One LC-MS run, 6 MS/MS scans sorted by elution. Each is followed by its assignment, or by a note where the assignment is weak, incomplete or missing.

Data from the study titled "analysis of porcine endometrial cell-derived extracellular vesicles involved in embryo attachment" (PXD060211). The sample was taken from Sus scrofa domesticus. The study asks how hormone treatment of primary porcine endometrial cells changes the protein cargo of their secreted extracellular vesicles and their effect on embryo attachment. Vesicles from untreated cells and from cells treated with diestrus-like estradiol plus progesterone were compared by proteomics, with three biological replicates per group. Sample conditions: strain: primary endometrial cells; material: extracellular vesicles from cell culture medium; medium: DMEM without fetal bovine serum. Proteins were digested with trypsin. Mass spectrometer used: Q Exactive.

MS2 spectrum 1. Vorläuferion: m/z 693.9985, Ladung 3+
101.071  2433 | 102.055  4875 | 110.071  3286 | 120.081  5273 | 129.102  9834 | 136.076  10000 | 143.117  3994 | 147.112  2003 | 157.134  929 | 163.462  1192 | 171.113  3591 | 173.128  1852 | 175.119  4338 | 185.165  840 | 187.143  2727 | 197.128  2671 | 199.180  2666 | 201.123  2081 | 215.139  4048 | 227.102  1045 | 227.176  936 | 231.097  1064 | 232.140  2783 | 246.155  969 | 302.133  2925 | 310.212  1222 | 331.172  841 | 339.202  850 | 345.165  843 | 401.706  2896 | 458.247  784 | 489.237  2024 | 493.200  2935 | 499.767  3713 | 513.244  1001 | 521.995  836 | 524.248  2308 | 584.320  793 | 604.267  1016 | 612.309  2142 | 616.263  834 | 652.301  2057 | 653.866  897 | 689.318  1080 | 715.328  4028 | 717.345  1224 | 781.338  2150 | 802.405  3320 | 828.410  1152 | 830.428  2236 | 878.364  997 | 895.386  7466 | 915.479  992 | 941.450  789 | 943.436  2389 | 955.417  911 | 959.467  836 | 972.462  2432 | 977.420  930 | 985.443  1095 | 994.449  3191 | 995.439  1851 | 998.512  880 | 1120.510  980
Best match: C[+71.0371]PQLVESSGLVNEQYEGR as its M+1 isotope
Confidence: 90%
Competing matches: nothing close
Explained peaks: 175.119 (y(1)); 232.140 (y(2)); 524.248 (y(4)); 652.301 (y(5)); 781.338 (y(6)); 895.386 (y(7)); 994.449 (y(8)); 513.244 (b(4)); 612.309 (b(5)); 972.462 (b(9)); 878.364 (y(7)-NH3); 977.420 (y(8)-NH3); 955.417 (b(9)-NH3); 584.320 (a(5)); 339.202 (internal PQL); 101.071 (immonium Q); 102.055 (immonium E); 136.076 (immonium Y)

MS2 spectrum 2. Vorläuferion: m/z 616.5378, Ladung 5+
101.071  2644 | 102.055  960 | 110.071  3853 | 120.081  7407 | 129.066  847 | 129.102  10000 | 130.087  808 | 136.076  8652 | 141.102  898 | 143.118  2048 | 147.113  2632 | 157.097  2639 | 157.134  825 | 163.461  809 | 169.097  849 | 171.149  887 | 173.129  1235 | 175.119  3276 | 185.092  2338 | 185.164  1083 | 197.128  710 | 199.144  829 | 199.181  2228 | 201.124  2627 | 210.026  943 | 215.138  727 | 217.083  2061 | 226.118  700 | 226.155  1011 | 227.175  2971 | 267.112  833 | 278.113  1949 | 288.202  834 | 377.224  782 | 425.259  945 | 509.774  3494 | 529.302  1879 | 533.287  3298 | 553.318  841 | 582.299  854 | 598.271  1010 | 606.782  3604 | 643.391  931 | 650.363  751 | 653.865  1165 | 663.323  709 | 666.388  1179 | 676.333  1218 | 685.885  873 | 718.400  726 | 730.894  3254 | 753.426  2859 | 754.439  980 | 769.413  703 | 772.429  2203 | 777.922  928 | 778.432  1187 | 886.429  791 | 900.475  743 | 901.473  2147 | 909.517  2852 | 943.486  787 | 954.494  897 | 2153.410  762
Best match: SPATAPKPM[Oxidation]PPRPPLPNQQFGVSLQHLR as its M+1 isotope
Confidence: 75%
Competing matches: nothing close
Explained peaks: 175.119 (y(1)); 288.202 (y(2)); 425.259 (y(3)); 553.318 (y(4)); 753.426 (y(6)); 377.224 (y(6)++); 909.517 (y(8)); 185.092 (b(2)); 777.922 (b(15)++); 769.413 (b(15)-NH3++); 157.097 (a(2)); 101.071 (immonium Q); 110.071 (immonium H); 120.081 (immonium F)

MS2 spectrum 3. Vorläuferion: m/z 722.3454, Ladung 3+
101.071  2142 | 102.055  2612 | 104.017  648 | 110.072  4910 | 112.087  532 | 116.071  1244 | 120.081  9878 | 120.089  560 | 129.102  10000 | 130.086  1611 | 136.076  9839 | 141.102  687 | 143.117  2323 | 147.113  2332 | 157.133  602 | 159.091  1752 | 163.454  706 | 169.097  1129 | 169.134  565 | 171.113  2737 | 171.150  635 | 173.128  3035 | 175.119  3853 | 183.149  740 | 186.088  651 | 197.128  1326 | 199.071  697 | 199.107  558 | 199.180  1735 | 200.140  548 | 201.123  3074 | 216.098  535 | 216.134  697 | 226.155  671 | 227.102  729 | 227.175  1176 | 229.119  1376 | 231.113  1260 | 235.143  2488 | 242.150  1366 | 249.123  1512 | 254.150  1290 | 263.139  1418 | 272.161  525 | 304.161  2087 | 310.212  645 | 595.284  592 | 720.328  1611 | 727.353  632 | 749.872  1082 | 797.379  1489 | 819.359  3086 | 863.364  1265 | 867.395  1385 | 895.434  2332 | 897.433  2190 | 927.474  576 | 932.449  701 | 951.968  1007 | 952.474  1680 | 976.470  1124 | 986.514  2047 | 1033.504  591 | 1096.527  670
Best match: DRPSFSEIANALGDSSADSKP as its M+1 isotope
Confidence: 60%
Competing matches: DRPSFSEIAN[Deamidated]ALGDSSADSKP, probability 5%
The extra dalton could be deamidation or an isotope peak.
Explained peaks (best match): 116.071 (y(1)); 863.364 (y(9)); 976.470 (y(10)); 819.359 (b(7)); 932.449 (b(8)); 226.155 (y(2)-H2O); 102.055 (immonium E); 112.087 (immonium R-NH3); 120.081 (immonium F)

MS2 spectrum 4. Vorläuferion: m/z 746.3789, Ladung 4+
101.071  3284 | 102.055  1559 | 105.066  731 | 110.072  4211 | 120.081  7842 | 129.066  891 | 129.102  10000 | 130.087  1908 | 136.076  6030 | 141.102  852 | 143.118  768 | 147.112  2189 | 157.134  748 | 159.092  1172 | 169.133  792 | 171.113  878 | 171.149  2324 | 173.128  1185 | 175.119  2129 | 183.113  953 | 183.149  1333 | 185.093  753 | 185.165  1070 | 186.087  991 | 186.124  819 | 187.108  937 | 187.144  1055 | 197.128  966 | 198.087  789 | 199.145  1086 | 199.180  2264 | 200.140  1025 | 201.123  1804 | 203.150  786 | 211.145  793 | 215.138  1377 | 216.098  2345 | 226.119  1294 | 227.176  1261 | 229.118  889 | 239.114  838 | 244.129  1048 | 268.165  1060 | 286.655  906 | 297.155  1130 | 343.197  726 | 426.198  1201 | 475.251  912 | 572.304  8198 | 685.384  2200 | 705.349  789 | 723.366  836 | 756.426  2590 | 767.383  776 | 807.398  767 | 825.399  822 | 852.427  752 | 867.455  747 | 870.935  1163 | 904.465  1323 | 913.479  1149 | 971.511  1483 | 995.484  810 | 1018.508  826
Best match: DKVNTFFSTLKEEASQGQSQALPAQEK as its M+1 isotope
Confidence: 85%
Competing matches: nothing close
Explained peaks: 147.112 (y(1)); 475.251 (y(4)); 572.304 (y(5)); 286.655 (y(5)++); 685.384 (y(6)); 756.426 (y(7)); 971.511 (y(9)); 244.129 (b(2)); 343.197 (b(3)); 705.349 (b(6)); 852.427 (b(7)); 129.102 (y(1)-H2O); 130.087 (y(1)-NH3); 867.455 (y(8)-NH3); 226.119 (b(2)-H2O); 297.155 (internal PAQ); 426.198 (internal PAQE); 101.071 (immonium Q); 102.055 (immonium E); 120.081 (immonium F)

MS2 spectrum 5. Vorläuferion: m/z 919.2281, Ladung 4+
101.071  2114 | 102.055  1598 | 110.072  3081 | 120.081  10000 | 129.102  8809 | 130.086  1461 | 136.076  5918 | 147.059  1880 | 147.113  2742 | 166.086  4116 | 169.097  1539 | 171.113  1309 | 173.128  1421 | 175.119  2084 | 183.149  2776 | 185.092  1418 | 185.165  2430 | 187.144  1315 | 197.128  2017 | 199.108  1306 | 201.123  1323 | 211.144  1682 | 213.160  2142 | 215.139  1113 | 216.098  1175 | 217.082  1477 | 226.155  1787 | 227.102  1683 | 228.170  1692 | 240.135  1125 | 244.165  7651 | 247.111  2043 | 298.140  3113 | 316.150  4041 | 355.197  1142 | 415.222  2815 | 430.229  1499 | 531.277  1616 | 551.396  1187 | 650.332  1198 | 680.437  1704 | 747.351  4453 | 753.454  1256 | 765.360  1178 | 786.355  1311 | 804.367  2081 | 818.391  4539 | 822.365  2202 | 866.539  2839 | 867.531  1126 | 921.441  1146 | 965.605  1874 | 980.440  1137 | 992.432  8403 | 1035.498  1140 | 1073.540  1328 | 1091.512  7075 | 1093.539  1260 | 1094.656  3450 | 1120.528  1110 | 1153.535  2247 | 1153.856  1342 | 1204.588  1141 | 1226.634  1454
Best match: DTVVKPLIVEPEGIEKEETFNTLVC[+71.0371]ASETGEPK as its M+1 isotope
Confidence: 85%
Competing matches: DTVVKPLIVEPEGIEKEETFN[+0.9840]TLVC[+71.0371]ASETGEPK, probability 5%
The extra dalton could be deamidation or an isotope peak.
Explained peaks (best match): 147.113 (y(1)); 244.165 (y(2)); 430.229 (y(4)); 531.277 (y(5)); 747.351 (y(7)); 818.391 (y(8)); 992.432 (y(9)); 1091.512 (y(10)); 1204.588 (y(11)); 217.082 (b(2)); 316.150 (b(3)); 415.222 (b(4)); 753.454 (b(7)); 866.539 (b(8)); 965.605 (b(9)); 1094.656 (b(10)); 129.102 (y(1)-H2O); 130.086 (y(1)-NH3); 226.155 (y(2)-H2O); 355.197 (y(3)-H2O); 298.140 (b(3)-H2O); 1226.634 (b(22)-NH3++); 171.113 (internal GI); 173.128 (internal TV-CO); 183.149 (internal PL-CO); 185.165 (internal IV-CO); 187.144 (internal TL-CO); 197.128 (internal TL-H2O); 199.108 (internal EP-CO); 201.123 (internal TV); 211.144 (internal PL); 213.160 (internal IV); 215.139 (internal TL); 216.098 (internal NT); 227.102 (internal EP); 228.170 (internal VK); 102.055 (immonium E); 120.081 (immonium F)

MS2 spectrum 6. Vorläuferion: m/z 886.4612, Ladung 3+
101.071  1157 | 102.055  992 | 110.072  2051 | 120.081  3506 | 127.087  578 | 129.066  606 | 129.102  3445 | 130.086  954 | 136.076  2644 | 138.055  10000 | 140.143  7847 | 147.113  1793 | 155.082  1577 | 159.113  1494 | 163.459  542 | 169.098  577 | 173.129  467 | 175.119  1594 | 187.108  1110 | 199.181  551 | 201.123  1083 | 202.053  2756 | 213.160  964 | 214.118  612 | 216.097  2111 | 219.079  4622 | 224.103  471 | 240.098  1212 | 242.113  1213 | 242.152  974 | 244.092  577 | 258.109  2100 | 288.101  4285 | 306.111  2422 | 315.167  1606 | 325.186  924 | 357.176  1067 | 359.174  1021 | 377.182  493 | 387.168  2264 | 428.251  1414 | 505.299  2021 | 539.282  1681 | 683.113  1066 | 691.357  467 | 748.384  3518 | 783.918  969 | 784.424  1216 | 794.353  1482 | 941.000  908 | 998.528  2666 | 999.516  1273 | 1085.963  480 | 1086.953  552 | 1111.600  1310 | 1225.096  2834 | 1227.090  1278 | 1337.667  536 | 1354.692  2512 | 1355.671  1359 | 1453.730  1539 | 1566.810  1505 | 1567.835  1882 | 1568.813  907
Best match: AM[Oxidation]SVEQLTNVLVNEILHGADGTSIK as its M+2 isotope
Confidence: 80%
Competing matches: nothing close
Explained peaks: 147.113 (y(1)); 505.299 (y(5)); 691.357 (y(7)); 748.384 (y(8)); 998.528 (y(10)); 1111.600 (y(11)); 1354.692 (y(13)); 783.918 (y(15)++); 941.000 (y(18)++); 219.079 (b(2)); 306.111 (b(3)); 129.102 (y(1)-H2O); 130.086 (y(1)-NH3); 1337.667 (y(13)-NH3); 155.082 (b(2)-CH4SO); 242.113 (b(3)-CH4SO); 288.101 (b(3)-H2O); 387.168 (b(4)-H2O); 244.092 (internal GAD); 315.167 (internal TNV); 357.176 (internal VEQ); 428.251 (internal LTNV); 101.071 (immonium Q); 102.055 (immonium E); 110.072 (immonium H); 784.424 (y(15)++ iso1)